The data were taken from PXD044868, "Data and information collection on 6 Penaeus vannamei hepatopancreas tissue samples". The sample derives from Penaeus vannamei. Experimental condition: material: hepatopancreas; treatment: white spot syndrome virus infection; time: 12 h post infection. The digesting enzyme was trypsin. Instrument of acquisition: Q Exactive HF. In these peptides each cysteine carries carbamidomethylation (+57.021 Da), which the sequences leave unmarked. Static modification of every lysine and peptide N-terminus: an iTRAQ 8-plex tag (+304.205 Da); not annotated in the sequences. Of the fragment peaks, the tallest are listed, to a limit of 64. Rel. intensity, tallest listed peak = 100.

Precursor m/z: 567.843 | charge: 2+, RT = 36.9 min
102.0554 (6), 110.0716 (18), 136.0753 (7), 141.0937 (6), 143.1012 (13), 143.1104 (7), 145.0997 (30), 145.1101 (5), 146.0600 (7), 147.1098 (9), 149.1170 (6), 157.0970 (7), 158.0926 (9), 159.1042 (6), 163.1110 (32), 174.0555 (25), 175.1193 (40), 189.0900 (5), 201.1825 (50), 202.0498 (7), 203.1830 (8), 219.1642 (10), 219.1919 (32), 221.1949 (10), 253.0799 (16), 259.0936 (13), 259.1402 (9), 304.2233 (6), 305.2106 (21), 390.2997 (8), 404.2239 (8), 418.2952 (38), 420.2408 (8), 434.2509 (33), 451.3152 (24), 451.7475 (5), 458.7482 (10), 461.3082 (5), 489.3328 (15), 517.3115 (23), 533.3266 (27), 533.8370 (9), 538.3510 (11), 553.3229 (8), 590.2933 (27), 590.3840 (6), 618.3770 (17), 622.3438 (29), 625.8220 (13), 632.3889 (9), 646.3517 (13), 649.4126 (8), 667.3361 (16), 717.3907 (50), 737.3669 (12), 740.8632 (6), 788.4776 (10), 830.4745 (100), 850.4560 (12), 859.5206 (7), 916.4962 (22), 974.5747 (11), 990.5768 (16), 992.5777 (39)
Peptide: LAELGATR [99%]
PTMs: only the fixed ones
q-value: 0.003
Fragment annotation:
102.0554 6 imm. E
110.0716 18 none
136.0753 7 none
141.0937 6 none
143.1012 13 none
143.1104 7 none
145.0997 30 none
145.1101 5 none
146.0600 7 none
147.1098 9 none
149.1170 6 none
157.0970 7 none
158.0926 9 y1-NH3
159.1042 6 none
163.1110 32 none
174.0555 25 none
175.1193 40 y1
189.0900 5 none
201.1825 50 none
202.0498 7 none
203.1830 8 none
219.1642 10 none
219.1919 32 none
221.1949 10 none
253.0799 16 none
259.0936 13 none
259.1402 9 y2-NH3
304.2233 6 none
305.2106 21 whole tag
390.2997 8 a1
404.2239 8 y4
418.2952 38 b1
420.2408 8 none
434.2509 33 none
451.3152 24 none
451.7475 5 none
458.7482 10 none
461.3082 5 none
489.3328 15 b2
517.3115 23 y5
533.3266 27 none
533.8370 9 none
538.3510 11 none
553.3229 8 none
590.2933 27 none
590.3840 6 a3
618.3770 17 b3
622.3438 29 none
625.8220 13 none
632.3889 9 none
646.3517 13 y6
649.4126 8 none
667.3361 16 none
717.3907 50 y7
737.3669 12 none
740.8632 6 none
788.4776 10 b5
830.4745 100 none
850.4560 12 none
859.5206 7 b6
916.4962 22 none
974.5747 11 none
990.5768 16 none
992.5777 39 none